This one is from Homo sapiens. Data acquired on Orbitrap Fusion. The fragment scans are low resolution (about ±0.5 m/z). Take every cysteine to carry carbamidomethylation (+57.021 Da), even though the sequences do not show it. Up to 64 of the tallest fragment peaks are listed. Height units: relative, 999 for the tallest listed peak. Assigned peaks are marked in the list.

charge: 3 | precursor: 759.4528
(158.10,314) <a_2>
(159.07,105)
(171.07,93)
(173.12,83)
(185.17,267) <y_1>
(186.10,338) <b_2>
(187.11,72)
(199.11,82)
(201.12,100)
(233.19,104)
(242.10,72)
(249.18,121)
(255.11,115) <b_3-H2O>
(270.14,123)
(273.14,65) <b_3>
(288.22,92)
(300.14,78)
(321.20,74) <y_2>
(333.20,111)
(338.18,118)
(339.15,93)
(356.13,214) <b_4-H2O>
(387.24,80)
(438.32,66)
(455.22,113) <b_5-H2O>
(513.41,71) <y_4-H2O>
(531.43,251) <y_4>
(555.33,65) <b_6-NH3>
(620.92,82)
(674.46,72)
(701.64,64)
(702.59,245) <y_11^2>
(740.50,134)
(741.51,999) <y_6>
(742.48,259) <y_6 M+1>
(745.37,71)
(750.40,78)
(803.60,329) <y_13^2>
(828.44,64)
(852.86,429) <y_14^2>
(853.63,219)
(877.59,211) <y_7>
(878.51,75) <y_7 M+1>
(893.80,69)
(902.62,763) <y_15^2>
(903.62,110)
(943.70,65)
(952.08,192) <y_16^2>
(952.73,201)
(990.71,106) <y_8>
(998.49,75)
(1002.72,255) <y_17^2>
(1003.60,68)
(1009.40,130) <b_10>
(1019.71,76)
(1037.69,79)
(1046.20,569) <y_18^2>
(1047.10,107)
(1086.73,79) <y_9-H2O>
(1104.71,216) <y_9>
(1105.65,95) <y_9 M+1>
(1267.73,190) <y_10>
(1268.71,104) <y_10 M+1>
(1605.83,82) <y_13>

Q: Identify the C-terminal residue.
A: Arginine, R.

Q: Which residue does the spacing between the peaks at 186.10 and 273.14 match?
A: Taking the difference yields 87.04, in agreement with serine (S), residue mass 87.03.

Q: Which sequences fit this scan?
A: NASTVVVSDK[Label:13C(6)15N(2)]YNLK[Label:13C(6)15N(2)]PIPLK[Label:13C(6)15N(2)]R[Label:13C(6)15N(4)]
ID confidence: 99%

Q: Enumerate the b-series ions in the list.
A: b2, b3 and b10.

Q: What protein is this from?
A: Serine/threonine-protein phosphatase 1 regulatory subunit 10 (PPP1R10, Q96QC0), residues 226 to 245.